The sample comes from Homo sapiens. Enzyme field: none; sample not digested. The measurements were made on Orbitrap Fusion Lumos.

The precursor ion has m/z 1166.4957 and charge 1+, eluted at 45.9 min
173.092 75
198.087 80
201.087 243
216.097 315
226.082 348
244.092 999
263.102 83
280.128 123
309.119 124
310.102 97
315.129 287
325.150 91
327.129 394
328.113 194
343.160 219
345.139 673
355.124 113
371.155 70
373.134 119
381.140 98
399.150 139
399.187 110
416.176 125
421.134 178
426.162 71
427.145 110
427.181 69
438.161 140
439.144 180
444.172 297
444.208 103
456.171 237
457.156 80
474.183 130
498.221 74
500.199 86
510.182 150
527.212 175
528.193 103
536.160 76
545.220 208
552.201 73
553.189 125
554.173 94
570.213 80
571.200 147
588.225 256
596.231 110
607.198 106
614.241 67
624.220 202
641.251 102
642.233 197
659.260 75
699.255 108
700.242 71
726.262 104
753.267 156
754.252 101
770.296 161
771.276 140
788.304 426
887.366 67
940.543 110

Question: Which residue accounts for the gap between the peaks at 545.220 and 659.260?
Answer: That is a gap of 114.040, so it matches asparagine (N) (residue mass 114.043).

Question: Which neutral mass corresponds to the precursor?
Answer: 1165.488 Da, found by subtracting 1.00728 from the m/z and multiplying the difference by 1.

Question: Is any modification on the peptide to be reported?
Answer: Negative.

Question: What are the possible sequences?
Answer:
* AENETNEVNF - near certain, 99%

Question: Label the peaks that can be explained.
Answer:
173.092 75 a2
198.087 80 n/a
201.087 243 b2
216.097 315 n/a
226.082 348 n/a
244.092 999 n/a
263.102 83 n/a
280.128 123 y2
309.119 124 n/a
310.102 97 n/a
315.129 287 b3
325.150 91 internal-NEV-H2O
327.129 394 internal-NET-H2O
328.113 194 n/a
343.160 219 internal-NEV
345.139 673 internal-NET
355.124 113 internal-ENE-H2O
371.155 70 n/a
373.134 119 internal-ENE
381.140 98 n/a
399.150 139 n/a
399.187 110 n/a
416.176 125 a4
421.134 178 n/a
426.162 71 n/a
427.145 110 n/a
427.181 69 n/a
438.161 140 n/a
439.144 180 n/a
444.172 297 b4
444.208 103 internal-TNEV
456.171 237 n/a
457.156 80 n/a
474.183 130 internal-ENET
498.221 74 n/a
500.199 86 n/a
510.182 150 n/a
527.212 175 b5-H2O
528.193 103 b5-NH3
536.160 76 n/a
545.220 208 b5
552.201 73 n/a
553.189 125 n/a
554.173 94 n/a
570.213 80 n/a
571.200 147 n/a
588.225 256 n/a
596.231 110 n/a
607.198 106 n/a
614.241 67 n/a
624.220 202 n/a
641.251 102 b6-H2O
642.233 197 b6-NH3
659.260 75 b6
699.255 108 n/a
700.242 71 n/a
726.262 104 n/a
753.267 156 n/a
754.252 101 n/a
770.296 161 b7-H2O
771.276 140 b7-NH3
788.304 426 b7
887.366 67 b8
940.543 110 n/a